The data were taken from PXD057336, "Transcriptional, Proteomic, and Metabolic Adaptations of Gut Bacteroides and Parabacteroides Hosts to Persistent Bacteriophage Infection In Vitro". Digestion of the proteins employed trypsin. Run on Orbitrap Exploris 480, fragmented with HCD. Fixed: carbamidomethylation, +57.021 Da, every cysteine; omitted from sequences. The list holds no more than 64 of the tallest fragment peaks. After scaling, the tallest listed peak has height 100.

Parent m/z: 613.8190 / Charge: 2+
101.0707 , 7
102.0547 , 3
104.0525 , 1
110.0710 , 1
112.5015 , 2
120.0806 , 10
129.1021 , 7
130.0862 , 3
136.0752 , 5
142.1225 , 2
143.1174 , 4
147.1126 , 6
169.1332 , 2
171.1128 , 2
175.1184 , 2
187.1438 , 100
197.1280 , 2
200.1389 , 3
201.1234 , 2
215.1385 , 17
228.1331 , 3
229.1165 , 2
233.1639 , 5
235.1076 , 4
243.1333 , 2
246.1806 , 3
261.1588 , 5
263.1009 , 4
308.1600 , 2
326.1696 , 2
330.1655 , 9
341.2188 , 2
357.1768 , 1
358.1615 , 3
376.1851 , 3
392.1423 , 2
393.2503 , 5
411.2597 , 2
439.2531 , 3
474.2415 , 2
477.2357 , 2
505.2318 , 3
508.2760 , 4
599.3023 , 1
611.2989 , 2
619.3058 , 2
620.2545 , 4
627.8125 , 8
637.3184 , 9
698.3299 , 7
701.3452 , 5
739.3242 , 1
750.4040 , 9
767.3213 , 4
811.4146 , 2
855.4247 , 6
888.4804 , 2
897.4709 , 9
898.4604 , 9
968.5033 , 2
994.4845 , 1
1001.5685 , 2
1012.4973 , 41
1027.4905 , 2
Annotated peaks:
  147.11 y1
  246.18 y2
  393.25 y3
  508.28 y4
  637.32 y5
  750.40 y6
  897.47 y7
  1012.50 y8
  215.14 b2
  330.17 b3
  477.24 b4
  129.10 y1-H2O
  130.09 y1-NH3
  619.31 y5-H2O
  994.48 y8-H2O
  197.13 b2-H2O
  701.35 b6-H2O
  187.14 a2
  201.12 int ID-CO
  229.12 int ID
  233.16 int FI-CO
  235.11 int DF-CO
  243.13 int IE
  261.16 int FI
  263.10 int DF
  358.16 int IED
  376.19 int IDF
  392.14 int EDF
  505.23 int DFIE
  102.05 Imm-E
  120.08 Imm-F
Interpretation: TIDFIEDFVK
Reliability: 99%
Other possibilities: nothing close
Mods: none
Chemical formula: C58H87N11O18
Precursor mass error: +0.3 ppm
Bond coverage: 8 of 9
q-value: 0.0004
Order not fixed by the main ion series: T1-I2